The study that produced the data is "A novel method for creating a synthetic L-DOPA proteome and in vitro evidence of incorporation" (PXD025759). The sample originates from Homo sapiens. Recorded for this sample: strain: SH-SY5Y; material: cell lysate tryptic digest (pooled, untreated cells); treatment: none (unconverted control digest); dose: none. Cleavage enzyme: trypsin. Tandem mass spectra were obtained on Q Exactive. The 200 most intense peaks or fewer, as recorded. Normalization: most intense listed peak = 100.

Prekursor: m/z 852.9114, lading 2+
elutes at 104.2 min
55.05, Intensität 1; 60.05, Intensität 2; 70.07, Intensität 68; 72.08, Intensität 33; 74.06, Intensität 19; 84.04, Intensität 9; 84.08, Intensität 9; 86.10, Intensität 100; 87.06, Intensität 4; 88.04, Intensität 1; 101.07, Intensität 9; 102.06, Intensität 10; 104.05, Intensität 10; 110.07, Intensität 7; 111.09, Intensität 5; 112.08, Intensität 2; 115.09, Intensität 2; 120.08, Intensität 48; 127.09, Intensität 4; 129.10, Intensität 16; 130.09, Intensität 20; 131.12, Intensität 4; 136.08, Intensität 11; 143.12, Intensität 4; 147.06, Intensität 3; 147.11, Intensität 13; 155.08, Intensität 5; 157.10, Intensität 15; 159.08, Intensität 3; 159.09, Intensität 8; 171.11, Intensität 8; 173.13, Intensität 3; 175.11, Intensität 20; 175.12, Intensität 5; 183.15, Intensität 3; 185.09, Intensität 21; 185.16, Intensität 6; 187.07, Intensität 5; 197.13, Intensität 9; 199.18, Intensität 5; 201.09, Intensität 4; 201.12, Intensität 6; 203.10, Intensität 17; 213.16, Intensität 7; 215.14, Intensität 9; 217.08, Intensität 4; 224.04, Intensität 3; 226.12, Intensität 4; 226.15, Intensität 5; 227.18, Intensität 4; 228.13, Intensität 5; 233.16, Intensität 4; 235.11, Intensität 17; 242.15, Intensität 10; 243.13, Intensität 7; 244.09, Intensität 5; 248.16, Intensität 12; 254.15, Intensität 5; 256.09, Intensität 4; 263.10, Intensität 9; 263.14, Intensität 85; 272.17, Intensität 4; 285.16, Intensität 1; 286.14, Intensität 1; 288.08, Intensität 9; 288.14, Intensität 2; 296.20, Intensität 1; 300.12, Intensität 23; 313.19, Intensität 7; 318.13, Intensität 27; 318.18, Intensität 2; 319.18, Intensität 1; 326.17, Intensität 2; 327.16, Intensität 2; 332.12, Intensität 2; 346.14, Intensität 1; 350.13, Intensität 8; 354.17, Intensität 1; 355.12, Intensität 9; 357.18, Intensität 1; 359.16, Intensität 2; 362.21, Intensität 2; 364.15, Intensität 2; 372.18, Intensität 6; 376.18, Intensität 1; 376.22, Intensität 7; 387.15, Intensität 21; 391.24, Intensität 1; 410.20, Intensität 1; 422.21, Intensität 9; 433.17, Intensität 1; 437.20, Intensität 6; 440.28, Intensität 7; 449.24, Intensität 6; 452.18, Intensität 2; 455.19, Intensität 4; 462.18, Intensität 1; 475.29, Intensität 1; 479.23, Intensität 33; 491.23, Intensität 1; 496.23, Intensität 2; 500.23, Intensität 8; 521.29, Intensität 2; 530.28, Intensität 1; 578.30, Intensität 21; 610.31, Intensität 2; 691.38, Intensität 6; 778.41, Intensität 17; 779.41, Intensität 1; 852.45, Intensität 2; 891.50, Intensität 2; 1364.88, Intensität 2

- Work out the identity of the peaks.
  147.11 y1 +K, 248.16 y2 +T, 422.21 y3 +C[Propionamide], 479.23 y4 +G, 578.30 y5 +V, 691.38 y6 +I, 778.41 y7 +S, 891.50 y8 +L, 203.10 b2 +TT, 318.13 b3 +D, 129.10 y1-H2O, 130.09 y1-NH3, 185.09 b2-H2O, 300.12 b3-H2O, 74.06 a1, 175.11 a2, 157.10 internal VG, 173.13 internal LS-CO, 185.16 internal IV-CO, 201.12 internal LS, 213.16 internal IV, 217.08 internal TD, 235.11 internal FS, 263.10 internal DF, 332.12 internal DFS-H2O, 346.14 internal TDF-H2O, 350.13 internal DFS, 364.15 internal TDF, 60.05 imm. S, 72.08 imm. V, 84.08 imm. K-NH3, 86.10 imm. L/I, 88.04 imm. D, 120.08 imm. F, 779.41 y7 isotope

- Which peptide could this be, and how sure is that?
  TTDFSDFLSIVGC[Propionamide]TK - near certain